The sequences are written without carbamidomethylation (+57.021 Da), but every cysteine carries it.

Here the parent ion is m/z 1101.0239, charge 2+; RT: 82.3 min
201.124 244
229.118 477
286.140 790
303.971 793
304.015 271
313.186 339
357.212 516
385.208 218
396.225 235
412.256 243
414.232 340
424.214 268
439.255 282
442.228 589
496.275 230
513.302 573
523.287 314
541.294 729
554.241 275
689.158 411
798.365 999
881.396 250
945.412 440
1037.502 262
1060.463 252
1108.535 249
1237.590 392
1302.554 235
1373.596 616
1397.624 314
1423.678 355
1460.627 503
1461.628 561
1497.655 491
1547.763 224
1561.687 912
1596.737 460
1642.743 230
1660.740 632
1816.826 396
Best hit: VEGVGVVTSAELDM[+15.9949]PFYEDK - firm, 99%
Error: +3.9 ppm | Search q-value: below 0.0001 | From protein: Microtubule-associated protein (MAP2, F1MEW3) | Residues: 715-734 | Species: Bos taurus | Precursor neutral mass: 2200.033 Da | Order taken from the database: V1-E2, E11-D13, P15-F16, Y17-K20
Peak assignments: a2 at 201.12 | b2 at 229.12 | b3 at 286.14 | internal GVGV at 313.19 | a4 at 357.21 | b4 at 385.21 | a5 at 414.23 | b5-H2O at 424.21 | b5 at 442.23 | a6 at 513.30 | b6-H2O at 523.29 | b6 at 541.29 | y4 at 554.24 | y6 at 798.37 | y7 at 945.41 | y10 at 1302.55 | y11 at 1373.60 | y12 at 1460.63 | y12 isotope at 1461.63 | y13 at 1561.69 | y14-CH4SO at 1596.74 | y14-H2O at 1642.74 | y14 at 1660.74 | y16 at 1816.83

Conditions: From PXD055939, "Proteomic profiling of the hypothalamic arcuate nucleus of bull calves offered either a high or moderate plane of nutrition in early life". The sample is from Bos taurus. Experimental condition: material: hypothalamic arcuate nucleus. Peptides were produced with trypsin as the protease. Which instrument and fragmentation? Q Exactive HF and HCD.